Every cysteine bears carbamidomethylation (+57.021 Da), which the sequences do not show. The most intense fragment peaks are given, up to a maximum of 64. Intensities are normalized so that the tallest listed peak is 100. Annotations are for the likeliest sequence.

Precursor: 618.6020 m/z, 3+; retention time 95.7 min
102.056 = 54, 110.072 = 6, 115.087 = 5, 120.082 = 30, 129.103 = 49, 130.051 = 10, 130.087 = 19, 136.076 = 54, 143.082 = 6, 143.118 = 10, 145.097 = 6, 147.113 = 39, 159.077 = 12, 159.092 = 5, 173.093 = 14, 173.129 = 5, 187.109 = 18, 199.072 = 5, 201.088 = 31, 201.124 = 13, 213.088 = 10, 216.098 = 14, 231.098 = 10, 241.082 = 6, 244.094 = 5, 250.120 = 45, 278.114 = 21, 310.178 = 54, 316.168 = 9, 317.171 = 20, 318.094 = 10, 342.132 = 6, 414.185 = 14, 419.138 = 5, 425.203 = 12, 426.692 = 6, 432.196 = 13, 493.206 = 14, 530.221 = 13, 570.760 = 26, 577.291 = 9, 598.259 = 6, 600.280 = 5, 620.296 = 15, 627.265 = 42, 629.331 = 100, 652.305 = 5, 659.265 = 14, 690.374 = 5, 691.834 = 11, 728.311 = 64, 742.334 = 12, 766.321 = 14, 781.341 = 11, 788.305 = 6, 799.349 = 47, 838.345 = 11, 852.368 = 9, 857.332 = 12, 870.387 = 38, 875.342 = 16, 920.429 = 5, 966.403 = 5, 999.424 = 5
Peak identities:
y1 +K: 147.113
y2 +Y: 310.178
y3 +D: 425.203
y5 +SD: 627.265
y6 +T: 728.311
y7 +A: 799.349
y8 +A: 870.387
y9 +E: 999.424
b2 +NY: 278.114
b4 +NT: 493.206
y1-H2O: 129.103
y1-NH3: 130.087
y7-H2O: 781.341
y8-H2O: 852.368
y8-H2O 2+: 426.692
b7-H2O: 766.321
b8-NH3: 838.345
b9-H2O: 966.403
a2: 250.120
AA-CO internal: 115.087
AA internal: 143.082
AT-CO internal: 145.097
SA internal: 159.077
AT internal: 173.093
AE internal: 201.088
NT internal: 216.098
SDD internal: 318.094
immonium E: 102.056
immonium F: 120.082
immonium Y: 136.076
ID: NYNTFGSAEAATSDDYK, very strong, 99%
Modified residues: none
Intensity explained: 63%
Neutral mass: 1852.784 Da

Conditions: The sample analysed here came from Homo sapiens. Sample conditions: material: colorectal tissue, microdissected cells (FFPE); clinical group: adenoma. Spectra were acquired by HCD fragmentation.